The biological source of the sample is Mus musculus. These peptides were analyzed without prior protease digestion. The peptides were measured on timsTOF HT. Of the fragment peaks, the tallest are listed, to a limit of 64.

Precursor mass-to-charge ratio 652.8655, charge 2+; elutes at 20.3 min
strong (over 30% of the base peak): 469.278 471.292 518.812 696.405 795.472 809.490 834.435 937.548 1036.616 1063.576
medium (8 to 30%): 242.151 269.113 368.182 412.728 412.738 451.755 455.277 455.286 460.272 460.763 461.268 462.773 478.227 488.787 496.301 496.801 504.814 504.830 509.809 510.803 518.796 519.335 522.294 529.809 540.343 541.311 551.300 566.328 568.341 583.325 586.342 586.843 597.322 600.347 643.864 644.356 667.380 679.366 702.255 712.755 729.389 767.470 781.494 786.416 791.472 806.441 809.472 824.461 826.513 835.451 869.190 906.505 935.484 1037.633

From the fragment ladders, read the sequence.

The 2+ precursor at m/z 652.8655 corresponds to a neutral mass of 1303.716 Da.

y-ion series, C-terminus onward, starting at 19.018 (water plus a proton):
y2 269.113: +250.095 = a gap consistent with C + F, or S + Y
y3 368.182: +99.069 = V
y? 834.435: +466.253 = residues not identified by this step
y? 935.484: +101.049 = T
y? 1063.576: +128.092 = K
MH+ minus the last y ion: 241.15 = a gap consistent with L/I + Q

b ladder from the N-terminus, baseline proton = 1.007:
b2 242.151: +241.144 = a gap consistent with L/I + Q
b4 471.292: +229.141 = a gap consistent with K + T
b5 568.341: +97.049 = P
b6 696.405: +128.064 = Q
b7 809.490: +113.085 = L/I
b8 937.548: +128.058 = Q
b9 1036.616: +99.068 = V
From: last b ion; to: whole peptide (MH+ - H2O); difference: 250.10 = a gap consistent with C + F, or S + Y

Sequence with mass gaps: <gap 241.144>KTPQLQV<gap 250.095>. L is written for L/I.

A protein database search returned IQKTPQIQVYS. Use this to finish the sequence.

241.144 = IQ (calculated 241.143)
250.095 = YS (calculated 250.095)
The peptide's calculated mass is 1303.714 Da.

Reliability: 0.99
Peak assignments: 469.278 b8^2+, 937.548 b8, 696.405 b6, 1063.576 y9, 518.812 b9^2+, 1036.616 b9, 809.490 b7, 834.435 y7, 471.292 b4, 644.356 precursor-17^2+, 643.864 precursor-18^2+, 242.151 b2, 368.182 y3, 568.341 b5, 509.809 b9-18^2+, 269.113 y2, 460.272 b8-18^2+, 478.227 y4-18, 791.472 b7-18, 729.389 int(PQIQVY), 600.347 b10^2+, 566.328 int(PQIQV), 935.484 y8, 460.763 b8-17^2+, 781.494 a7